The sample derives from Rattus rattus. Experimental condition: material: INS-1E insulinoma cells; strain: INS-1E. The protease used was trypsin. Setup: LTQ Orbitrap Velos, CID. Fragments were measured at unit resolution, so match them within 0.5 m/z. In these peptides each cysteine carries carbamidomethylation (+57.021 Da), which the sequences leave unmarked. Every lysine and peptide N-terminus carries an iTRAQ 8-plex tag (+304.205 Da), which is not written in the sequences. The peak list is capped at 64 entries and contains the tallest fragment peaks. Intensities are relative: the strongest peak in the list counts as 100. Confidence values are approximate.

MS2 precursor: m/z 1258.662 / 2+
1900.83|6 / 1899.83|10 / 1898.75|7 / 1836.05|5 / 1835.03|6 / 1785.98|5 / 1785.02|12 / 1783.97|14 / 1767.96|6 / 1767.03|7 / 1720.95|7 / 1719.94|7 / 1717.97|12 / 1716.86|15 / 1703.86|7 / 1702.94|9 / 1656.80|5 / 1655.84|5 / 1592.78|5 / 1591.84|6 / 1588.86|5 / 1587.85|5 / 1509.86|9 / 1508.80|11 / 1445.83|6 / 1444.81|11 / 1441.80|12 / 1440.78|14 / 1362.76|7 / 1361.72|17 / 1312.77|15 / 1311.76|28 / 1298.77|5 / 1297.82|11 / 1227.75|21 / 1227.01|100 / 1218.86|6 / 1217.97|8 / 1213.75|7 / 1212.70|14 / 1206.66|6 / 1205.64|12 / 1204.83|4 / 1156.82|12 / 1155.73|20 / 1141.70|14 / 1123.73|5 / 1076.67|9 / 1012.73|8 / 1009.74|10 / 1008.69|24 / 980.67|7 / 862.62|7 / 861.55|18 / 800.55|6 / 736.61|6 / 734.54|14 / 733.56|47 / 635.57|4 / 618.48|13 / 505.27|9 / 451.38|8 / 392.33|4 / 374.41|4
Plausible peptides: {"SLIDQFFGVEFETTM(+15.99)K": "firm, 99%"}
PTMs: oxidation on M15
Calculated mass: 2515.3130 Da
Backbone bonds with an ion: 13 of 15
Protein: Ubiquitin carboxyl-terminal hydrolase (Usp14, Q5U2N2)
Location: 241-256
Measured neutral mass: 2515.309 Da
Order not shown by the fragments: T13-M15
Marked peaks: 451.38 [y1], 800.55 [y4], 1076.67 [y6], 1205.64 [y7], 1361.72 [y9], 1508.80 [y10], 1655.84 [y11], 1783.97 [y12], 392.33 [b1], 505.27 [b2], 618.48 [b3], 733.56 [b4], 861.55 [b5], 1008.69 [b6], 1155.73 [b7], 1212.70 [b8], 1311.76 [b9], 1440.78 [b10], 1587.85 [b11], 1716.86 [b12], 1767.03 [y12-NH3], 980.67 [a6], 734.54 [b4 isotope], 862.62 [b5 isotope], 1009.74 [b6 isotope], 1156.82 [b7 isotope], 1206.66 [y7 isotope], 1213.75 [b8 isotope], 1312.77 [b9 isotope], 1362.76 [y9 isotope], 1441.80 [b10 isotope], 1509.86 [y10 isotope], 1588.86 [b11 isotope], 1656.80 [y11 isotope], 1717.97 [b12 isotope], 1767.96 [y12-NH3 isotope], 1785.02 [y12 isotope]